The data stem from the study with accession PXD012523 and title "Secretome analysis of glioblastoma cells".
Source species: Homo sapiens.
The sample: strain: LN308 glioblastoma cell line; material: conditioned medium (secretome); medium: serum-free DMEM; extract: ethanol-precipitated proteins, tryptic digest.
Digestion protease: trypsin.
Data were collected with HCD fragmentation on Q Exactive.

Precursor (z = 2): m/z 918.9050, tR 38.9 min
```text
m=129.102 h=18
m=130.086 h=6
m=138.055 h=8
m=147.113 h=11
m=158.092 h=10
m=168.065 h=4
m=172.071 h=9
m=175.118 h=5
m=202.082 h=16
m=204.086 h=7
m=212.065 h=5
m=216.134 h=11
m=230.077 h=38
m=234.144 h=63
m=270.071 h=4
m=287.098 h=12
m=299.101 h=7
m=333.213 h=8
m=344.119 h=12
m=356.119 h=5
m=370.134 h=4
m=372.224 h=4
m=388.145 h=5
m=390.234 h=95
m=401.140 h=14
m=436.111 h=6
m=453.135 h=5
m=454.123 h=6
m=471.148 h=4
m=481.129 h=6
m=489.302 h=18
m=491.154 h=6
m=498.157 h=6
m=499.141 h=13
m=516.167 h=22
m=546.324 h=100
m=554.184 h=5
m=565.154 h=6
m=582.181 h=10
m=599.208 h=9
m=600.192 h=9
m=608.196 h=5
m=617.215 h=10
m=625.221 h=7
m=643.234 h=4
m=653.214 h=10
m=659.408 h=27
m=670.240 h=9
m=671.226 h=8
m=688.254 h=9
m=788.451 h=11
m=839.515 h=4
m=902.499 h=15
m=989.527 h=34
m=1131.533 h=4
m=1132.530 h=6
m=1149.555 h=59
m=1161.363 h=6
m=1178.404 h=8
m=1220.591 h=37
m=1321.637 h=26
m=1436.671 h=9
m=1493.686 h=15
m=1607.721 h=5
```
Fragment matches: 147.11 [y1]; 234.14 [y2]; 333.21 [y3]; 390.23 [y4]; 489.30 [y5]; 546.32 [y6]; 659.41 [y7]; 788.45 [y8]; 902.50 [y9]; 989.53 [y10]; 1149.56 [y11]; 1220.59 [y12]; 1321.64 [y13]; 1436.67 [y14]; 1493.69 [y15]; 1607.72 [y16]; 230.08 [b2]; 344.12 [b3]; 401.14 [b4]; 516.17 [b5]; 617.22 [b6]; 688.25 [b7]; 1178.40 [b11]; 129.10 [y1-18]; 130.09 [y1-17]; 216.13 [y2-18]; 372.22 [y4-18]; 1132.53 [y11-17]; 212.07 [b2-18]; 498.16 [b5-18]; 499.14 [b5-17]; 599.21 [b6-18]; 600.19 [b6-17]; 670.24 [b7-18]; 671.23 [b7-17]; 1161.36 [b11-17]; 202.08 [a2]; 172.07 [NG internal]; 287.10 [DNG internal]; 388.15 [NGDT internal]; 491.15 [C[+57.0215]SNE internal]
Proposed peptide: [+57.0215]-GDNGDTAC[+57.0215]SNEIGVGVSK 35%; else GD[+57.0215]NGDTAC[+57.0215]SNEIGVGVSK 20%; else something unlisted 45%
The site of the modification is ambiguous.
Observed mass: 1835.795 Da